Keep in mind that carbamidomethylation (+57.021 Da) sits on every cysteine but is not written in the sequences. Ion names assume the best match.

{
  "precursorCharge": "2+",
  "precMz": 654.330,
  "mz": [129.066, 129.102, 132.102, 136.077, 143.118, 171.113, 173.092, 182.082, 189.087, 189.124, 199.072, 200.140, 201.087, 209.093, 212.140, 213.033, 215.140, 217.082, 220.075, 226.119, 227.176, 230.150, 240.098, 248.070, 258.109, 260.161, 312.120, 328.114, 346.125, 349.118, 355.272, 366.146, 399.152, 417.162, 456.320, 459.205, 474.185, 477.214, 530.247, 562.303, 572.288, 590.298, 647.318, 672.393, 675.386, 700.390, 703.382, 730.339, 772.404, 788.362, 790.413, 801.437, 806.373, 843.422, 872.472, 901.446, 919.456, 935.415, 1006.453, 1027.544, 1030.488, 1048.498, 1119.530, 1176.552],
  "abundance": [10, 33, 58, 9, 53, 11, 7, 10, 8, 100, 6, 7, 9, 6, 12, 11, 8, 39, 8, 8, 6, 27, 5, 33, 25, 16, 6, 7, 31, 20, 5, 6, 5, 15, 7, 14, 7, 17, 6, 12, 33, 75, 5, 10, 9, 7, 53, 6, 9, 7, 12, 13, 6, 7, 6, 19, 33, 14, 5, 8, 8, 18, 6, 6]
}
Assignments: int AG 129.066, y1 132.102, y2-H2O 171.113, int EA-CO 173.092, int SE-CO 189.087, y2 189.124, int SE-H2O 199.072, int EA 201.087, int TK-H2O 212.140, int SE 217.082, a2 220.075, int II 227.176, int TK 230.150, int EAG-H2O 240.098, b2 248.070, int EAG 258.109, y3 260.161, int SEE-H2O 328.114, int SEE 346.125, b3 349.118, int KII 355.272, int SEEA 417.162, int TKII 456.320, b4-H2O 459.205, b4 477.214, a5 562.303, b5-H2O 572.288, b5 590.298, a6 675.386, b6 703.382, b7-H2O 772.404, b7 790.413, b8-H2O 901.446, b8 919.456, b9-H2O 1030.488, b9 1048.498, b10 1119.530, b11 1176.552
Possible sequences:
#1 SCTKIISEEAGL | very high
Molecular formula: C54H94N14O21S
Intensity explained: 75%
Backbone bonds with an ion: 10 of 11
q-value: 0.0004
Protein: CSD domain-containing protein (cey-3, P91398)
Protein positions: 230-241
Species: Caenorhabditis elegans
Residues the ladder does not order: S1-C2

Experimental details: The sample was sourced from Caenorhabditis elegans. Recorded for this sample: strain: syp-4::ha(ie29); gfp::cosa-1(meIs8); genotype: HA-tagged SYP-4, GFP-tagged COSA-1; material: meiotic nuclei from germline; time: young adult (48 hours after L1); medium: peptone-enriched nematode growth medium with E. coli OP50; treatment: bait: anti-HA antibody (SYP-4::HA); extract: anti-HA immunoprecipitation, in-gel digestion. For digestion, chymotrypsin was used.